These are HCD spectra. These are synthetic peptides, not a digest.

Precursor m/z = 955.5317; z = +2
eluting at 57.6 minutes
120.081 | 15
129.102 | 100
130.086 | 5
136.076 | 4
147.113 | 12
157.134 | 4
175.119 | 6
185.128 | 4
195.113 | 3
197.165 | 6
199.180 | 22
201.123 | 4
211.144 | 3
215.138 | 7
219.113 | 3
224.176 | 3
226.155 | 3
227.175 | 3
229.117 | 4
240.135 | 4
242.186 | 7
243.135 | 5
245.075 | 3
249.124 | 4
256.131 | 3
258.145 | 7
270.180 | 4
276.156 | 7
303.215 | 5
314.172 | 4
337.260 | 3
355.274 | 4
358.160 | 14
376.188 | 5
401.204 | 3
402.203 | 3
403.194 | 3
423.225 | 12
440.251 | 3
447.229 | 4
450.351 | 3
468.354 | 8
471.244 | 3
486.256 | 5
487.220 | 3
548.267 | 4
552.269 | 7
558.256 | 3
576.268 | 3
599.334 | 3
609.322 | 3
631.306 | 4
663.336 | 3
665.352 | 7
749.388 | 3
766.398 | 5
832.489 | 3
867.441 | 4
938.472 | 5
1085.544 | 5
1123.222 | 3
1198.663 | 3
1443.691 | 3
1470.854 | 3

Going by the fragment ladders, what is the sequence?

Neutral precursor mass: 1909.049 Da, from m/z 955.5317 at charge 2+.

For the y series, read from the C-terminus and start from water plus a proton (19.018):
y1 147.113: +128.095 = K
y2 276.156: +129.043 = E
y3 423.225: +147.069 = F
y4 552.269: +129.044 = E
y5 665.352: +113.083 = L/I
y6 766.398: +101.046 = T
y7 867.441: +101.043 = T
y8 938.472: +71.031 = A
y9 1085.544: +147.072 = F
From: last y ion; to: whole peptide (MH+); difference: 824.51 = residues left unassigned

In the b series, reading runs from the N-terminus and begins at a proton (1.007):
b2 227.175: +226.168 = perhaps L/I + L/I
b3 355.274: +128.099 = K
b4 468.354: +113.080 = L/I

The complement of y 1085.544 lies 357.17 from b 468.354: residues left unassigned

The steps fix <226.168>KL<357.17>FATTLEFEK, where a mass stands for residues that they leave open. Mass does not tell L from I, so L stands for either.

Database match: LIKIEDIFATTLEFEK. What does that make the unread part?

226.168: LI, 226.168 by calculation
357.17: EDI, 357.154 by calculation
The peptide's calculated mass is 1909.045 Da.

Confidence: confident, 99%
Fragment ions: 120.081 is immonium F, 129.102 is y1-H2O, 130.086 is y1-NH3, 147.113 is y1, 199.180 is a2, 227.175 is b2, 258.145 is y2-H2O, 276.156 is y2, 337.260 is b3-H2O, 355.274 is b3, 358.160 is int. IED, 376.188 is int. DIF, 423.225 is y3, 450.351 is b4-H2O, 468.354 is b4, 471.244 is int. IEDI, 486.256 is int. KIED, 552.269 is y4, 665.352 is y5, 766.398 is y6, 867.441 is y7, 938.472 is y8, 1085.544 is y9